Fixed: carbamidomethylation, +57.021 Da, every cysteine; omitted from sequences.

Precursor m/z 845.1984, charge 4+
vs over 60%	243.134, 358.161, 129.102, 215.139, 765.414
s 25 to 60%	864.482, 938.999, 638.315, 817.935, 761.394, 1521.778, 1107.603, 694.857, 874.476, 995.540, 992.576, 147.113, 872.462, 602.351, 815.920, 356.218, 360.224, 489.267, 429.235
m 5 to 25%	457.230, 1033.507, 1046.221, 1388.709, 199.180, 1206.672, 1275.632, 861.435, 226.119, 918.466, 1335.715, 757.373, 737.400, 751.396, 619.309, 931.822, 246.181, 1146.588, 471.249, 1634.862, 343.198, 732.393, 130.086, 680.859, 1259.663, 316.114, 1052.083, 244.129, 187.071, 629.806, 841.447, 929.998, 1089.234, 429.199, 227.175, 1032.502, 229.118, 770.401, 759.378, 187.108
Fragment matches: none made
Interpretation: not identified
Precursor neutral mass: 3376.764 Da

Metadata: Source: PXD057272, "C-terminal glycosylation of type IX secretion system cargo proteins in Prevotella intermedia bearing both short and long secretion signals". The sample material stems from Prevotella intermedia ATCC 25611 = DSM 20706. Sample details: strain: ATCC 25611; medium: brain-heart infusion and tryptic soy broth with hemin, vitamin K and cysteine; time: 24 h growth. Protease for the digest: trypsin. The peptides were measured on Orbitrap Fusion Lumos.